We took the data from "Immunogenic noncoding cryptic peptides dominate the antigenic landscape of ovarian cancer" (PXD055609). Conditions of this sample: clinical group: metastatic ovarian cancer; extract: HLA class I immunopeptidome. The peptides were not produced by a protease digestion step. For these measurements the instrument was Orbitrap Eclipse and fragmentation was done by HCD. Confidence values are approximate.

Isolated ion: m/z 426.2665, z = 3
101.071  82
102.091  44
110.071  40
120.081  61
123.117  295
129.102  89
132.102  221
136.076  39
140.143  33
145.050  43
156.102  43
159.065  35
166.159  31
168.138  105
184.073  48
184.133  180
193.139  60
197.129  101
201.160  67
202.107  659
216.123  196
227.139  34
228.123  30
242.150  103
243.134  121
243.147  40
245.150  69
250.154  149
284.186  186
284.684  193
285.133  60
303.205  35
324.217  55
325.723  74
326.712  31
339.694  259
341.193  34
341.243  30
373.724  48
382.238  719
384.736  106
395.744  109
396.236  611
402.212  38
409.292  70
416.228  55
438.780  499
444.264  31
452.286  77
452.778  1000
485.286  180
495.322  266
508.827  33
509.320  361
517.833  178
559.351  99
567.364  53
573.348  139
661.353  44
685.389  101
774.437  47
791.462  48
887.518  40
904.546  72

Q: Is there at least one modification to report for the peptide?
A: None to report.

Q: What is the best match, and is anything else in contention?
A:
1. RPRPGNILLQL [99%]

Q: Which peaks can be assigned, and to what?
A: Q immonium = 101.071 | y1 = 132.102 | y2-18 = 242.150 | y2-17 = 243.134 | b6^2 = 339.694 | b7^2 = 396.236 | b8-17^2 = 444.264 | b8^2 = 452.778 | b9^2 = 509.320 | b10^2 = 573.348 | b6-17 = 661.353 | b7-17 = 774.437 | b7 = 791.462 | b8-17 = 887.518 | b8 = 904.546

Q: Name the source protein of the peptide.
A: Short transient receptor potential channel 4-associated protein (TRPC4AP, Q8TEL6), residues 31 to 41.

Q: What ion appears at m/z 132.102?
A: At m/z 132.102: y1, corresponding to the last residue (L), charge 1+.